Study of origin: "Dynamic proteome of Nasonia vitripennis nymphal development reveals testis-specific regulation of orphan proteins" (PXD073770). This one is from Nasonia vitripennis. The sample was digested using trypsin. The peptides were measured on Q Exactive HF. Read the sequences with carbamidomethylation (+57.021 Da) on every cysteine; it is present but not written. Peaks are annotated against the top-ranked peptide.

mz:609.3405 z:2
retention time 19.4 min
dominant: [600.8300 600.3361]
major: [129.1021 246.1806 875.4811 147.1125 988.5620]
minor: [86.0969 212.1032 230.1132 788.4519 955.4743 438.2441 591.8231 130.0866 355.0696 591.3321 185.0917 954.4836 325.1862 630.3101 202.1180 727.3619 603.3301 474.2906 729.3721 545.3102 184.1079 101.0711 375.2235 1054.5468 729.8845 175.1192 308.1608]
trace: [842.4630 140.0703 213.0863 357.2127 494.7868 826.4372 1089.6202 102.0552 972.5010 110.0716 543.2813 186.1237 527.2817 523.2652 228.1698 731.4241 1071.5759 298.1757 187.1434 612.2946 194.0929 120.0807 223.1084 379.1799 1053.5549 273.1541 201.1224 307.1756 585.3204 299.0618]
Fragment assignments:
m/z 147.11: y1
m/z 246.18: y2
m/z 375.22: y3
m/z 474.29: y4
m/z 603.33: y5
m/z 731.42: y6
m/z 788.45: y7
m/z 875.48: y8
m/z 438.24: y8++
m/z 988.56: y9
m/z 494.79: y9++
m/z 1089.62: y10
m/z 545.31: y10++
m/z 230.11: b2
m/z 972.50: b9
m/z 1071.58: b10
m/z 129.10: y1-H2O
m/z 130.09: y1-NH3
m/z 228.17: y2-H2O
m/z 357.21: y3-H2O
m/z 585.32: y5-H2O
m/z 212.10: b2-H2O
m/z 213.09: b2-NH3
m/z 325.19: b3-H2O
m/z 727.36: b7-NH3
m/z 954.48: b9-H2O
m/z 955.47: b9-NH3
m/z 1053.55: b10-H2O
m/z 1054.55: b10-NH3
m/z 527.28: b10-H2O++
m/z 101.07: a1
m/z 202.12: a2
m/z 600.34: parent-H2O++
m/z 600.83: parent-NH3++
m/z 186.12: int. GK
m/z 201.12: int. IS
m/z 273.15: int. SGK
m/z 86.10: immonium L/I
m/z 102.06: immonium E
Sequence: QTISGKEVEVK
Certainty: secure
Elemental formula: C52H92N14O19
Calculated mass: 1216.6663 Da
Explained intensity: 82%
Bond coverage: 10 of 10
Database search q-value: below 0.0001
Taxon: Nasonia vitripennis
Measured neutral mass: 1216.666 Da
Residues the ladder does not order: none